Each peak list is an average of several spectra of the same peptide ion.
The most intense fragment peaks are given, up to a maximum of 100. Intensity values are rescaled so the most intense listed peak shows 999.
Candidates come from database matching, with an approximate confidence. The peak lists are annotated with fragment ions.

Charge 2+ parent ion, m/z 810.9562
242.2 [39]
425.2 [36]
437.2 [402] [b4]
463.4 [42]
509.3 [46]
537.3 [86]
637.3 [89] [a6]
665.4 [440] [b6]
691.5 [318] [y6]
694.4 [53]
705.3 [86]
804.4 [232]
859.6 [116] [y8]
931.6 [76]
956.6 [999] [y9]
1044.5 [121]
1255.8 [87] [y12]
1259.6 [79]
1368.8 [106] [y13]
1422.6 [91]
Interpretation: HDLAVEPPAPTVL(+6)QK 0.90
Matched intensity: 72%; Bonds covered: 6 of 14; Protein: Phosphopentomutase (deoB, P0A6K6); Position in protein: 231-245; Protein's organism: Escherichia coli

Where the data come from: The material is from Escherichia coli. Fragmented by HCD. Low-resolution MS/MS; allow 0.5 m/z on fragment masses.